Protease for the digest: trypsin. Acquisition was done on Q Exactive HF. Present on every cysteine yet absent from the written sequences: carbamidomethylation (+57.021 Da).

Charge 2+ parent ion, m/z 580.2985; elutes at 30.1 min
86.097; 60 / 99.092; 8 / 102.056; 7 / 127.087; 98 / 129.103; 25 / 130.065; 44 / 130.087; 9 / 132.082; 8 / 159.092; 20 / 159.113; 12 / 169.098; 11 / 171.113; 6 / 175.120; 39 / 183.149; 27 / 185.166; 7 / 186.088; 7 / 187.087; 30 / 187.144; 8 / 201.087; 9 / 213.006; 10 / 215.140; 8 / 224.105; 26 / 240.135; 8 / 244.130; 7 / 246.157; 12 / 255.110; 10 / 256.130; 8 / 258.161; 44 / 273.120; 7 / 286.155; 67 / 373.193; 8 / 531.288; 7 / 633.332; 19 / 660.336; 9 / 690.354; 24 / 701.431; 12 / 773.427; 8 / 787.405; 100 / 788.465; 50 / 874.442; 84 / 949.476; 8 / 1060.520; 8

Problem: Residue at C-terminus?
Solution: Arginine [R].

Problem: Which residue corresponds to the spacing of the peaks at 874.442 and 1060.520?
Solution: That is a gap of 186.078, so it matches tryptophan (W) (residue mass 186.079).

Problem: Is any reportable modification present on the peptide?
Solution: Nope.

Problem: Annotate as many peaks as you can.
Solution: 175.120 y1+; 633.332 y6+; 690.354 y7+; 787.405 y8+; 874.442 y9+; 1060.520 y10+; 286.155 b2+; 258.161 a2+; 244.130 internal VSG; 255.110 internal GNT-H2O; 273.120 internal GNT; 159.092 immonium W

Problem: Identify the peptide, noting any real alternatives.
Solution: VWSPGNTVSGR (firm)

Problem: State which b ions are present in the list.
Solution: b2.

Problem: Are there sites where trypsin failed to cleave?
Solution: No, none.

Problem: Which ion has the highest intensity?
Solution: The identity of the m/z 787.405 peak is y8+: the last 8 residues (PGNTVSGR), charge 1+.

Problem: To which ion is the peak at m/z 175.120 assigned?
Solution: m/z 175.120 is y1+: the last residue (R), charge 1+.